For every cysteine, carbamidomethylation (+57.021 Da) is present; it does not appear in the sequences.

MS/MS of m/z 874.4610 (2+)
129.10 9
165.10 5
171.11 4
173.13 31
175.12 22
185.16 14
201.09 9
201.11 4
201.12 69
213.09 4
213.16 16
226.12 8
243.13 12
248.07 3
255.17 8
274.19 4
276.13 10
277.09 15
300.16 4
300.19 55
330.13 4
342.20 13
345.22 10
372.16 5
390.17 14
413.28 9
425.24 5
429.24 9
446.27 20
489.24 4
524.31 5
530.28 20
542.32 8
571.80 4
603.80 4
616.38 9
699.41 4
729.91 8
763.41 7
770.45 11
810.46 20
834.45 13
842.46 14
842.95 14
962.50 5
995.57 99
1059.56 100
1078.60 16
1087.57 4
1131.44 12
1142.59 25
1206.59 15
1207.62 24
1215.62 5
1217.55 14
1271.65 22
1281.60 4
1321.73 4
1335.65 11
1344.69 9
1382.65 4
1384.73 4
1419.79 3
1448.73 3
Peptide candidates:
#1 TVVLEM[Oxidation]PQAM[Oxidation]AVTAVR | 0.99
Molecular formula: C74H130N20O24S2
Monoisotopic mass: 1746.9008 Da
Precursor mass error: +3.8 ppm
Bond coverage: 12 of 15
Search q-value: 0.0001
Taxon: Phaeocystis antarctica
Precursor neutral mass: 1746.907 Da
Fragment matches:
171.11	int(AV)
173.13	a2
175.12	y1
185.16	int(VL-CO)
201.12	b2
213.16	int(VL)
226.12	int(PQ)
243.13	int(LE)
274.19	y2
277.09	int(EM[Oxidation])
300.19	b3
342.20	int(VLE)
345.22	y3
372.16	int(LEM[Oxidation]-H2O)
390.17	int(LEM[Oxidation])
413.28	b4
429.24	y4-NH3
446.27	y4
489.24	int(VLEM[Oxidation])
524.31	b5-H2O
530.28	y10++
542.32	b5
571.80	y11-CH4SO++
603.80	y11++
616.38	y6
699.41	y7-CH4SO
763.41	y7
770.45	y8-CH4SO
834.45	y8
842.46	p-CH4SO++
995.57	y10-CH4SO
1059.56	y10
1142.59	y11-CH4SO
1206.59	y11
1271.65	y12-CH4SO
1335.65	y12
1384.73	y13-CH4SO
1448.73	y13

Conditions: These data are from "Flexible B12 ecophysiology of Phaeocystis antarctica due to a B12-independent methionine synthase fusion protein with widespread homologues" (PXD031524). Source organism: Phaeocystis antarctica. enzyme=trypsin. Acquisition instrument: Q Exactive.